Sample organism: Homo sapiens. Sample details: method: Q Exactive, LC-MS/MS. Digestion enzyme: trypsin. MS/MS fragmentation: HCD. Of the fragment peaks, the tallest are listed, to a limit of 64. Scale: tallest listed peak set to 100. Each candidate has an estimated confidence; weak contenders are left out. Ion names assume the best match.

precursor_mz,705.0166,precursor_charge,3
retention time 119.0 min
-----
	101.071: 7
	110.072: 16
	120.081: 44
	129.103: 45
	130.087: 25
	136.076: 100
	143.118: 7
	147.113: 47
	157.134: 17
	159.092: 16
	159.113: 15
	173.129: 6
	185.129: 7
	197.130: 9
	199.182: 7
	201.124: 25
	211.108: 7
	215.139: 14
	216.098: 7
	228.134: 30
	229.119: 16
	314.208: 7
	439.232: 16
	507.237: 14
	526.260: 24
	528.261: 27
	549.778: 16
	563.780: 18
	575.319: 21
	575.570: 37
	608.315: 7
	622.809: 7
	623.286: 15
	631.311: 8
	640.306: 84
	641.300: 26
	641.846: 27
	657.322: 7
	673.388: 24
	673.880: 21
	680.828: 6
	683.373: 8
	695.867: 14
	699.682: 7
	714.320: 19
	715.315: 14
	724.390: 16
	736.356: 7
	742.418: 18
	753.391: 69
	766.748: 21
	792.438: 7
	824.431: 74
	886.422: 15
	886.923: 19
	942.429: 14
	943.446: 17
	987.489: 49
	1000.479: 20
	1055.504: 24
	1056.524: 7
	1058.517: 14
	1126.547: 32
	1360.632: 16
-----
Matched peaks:
immonium Y: 136.076
y5: 640.306
y7: 824.431
y6: 753.391
y8: 987.489
b10: 1126.547
b2: 228.134
b9 2+: 528.261
b9: 1055.504
y4: 526.260
y17 2+: 1000.479
y15 2+: 886.923
b10 2+: 563.780
int. IA-CO: 157.134
y16 2+: 943.446
b12: 1360.632
y3: 439.232
y5-NH3: 623.286
y9: 1058.517
b6: 683.373
int. IA: 185.129
b2-NH3: 211.108
y6-NH3: 736.356
immonium Q: 101.071
b12 2+: 680.828
Possible identities:
  LNIARN[Deamidated]EQDAYAINSYTR - leaning, 80%
  LNIARNEQ[Deamidated]DAYAINSYTR - doubtful, 10%
  LN[Deamidated]IARNEQDAYAINSYTR - doubtful, 10%
Source protein: Acetyl-CoA acetyltransferase, mitochondrial (ACAT1, P24752)
Position in protein: 204-221
Protein's organism: Homo sapiens
Precursor neutral mass: 2112.028 Da